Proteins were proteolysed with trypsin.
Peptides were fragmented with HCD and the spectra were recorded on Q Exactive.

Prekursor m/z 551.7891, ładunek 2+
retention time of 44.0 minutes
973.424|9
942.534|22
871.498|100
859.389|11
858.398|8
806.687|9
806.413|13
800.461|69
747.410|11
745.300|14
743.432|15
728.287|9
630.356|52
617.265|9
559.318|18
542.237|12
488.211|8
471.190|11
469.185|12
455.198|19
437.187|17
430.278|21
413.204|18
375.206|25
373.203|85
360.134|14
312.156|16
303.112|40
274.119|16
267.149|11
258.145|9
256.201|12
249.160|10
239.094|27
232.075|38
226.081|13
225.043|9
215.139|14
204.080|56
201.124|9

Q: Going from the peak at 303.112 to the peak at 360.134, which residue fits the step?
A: The gap equals 57.022 and corresponds to glycine (G), which has a residue mass of 57.021.

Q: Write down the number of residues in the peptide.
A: Number of residues: 11.

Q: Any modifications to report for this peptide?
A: Yes, carbamidomethylation on C1.

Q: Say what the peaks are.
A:
- 204.080: a2
- 232.075: b2
- 303.112: b3
- 360.134: b4
- 430.278: y4
- 559.318: y5
- 630.356: y6
- 743.432: y7
- 800.461: y8
- 871.498: y9
- 942.534: y10

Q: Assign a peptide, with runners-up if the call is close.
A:
#1 C(+57.02)AAGLAELAAR [99%]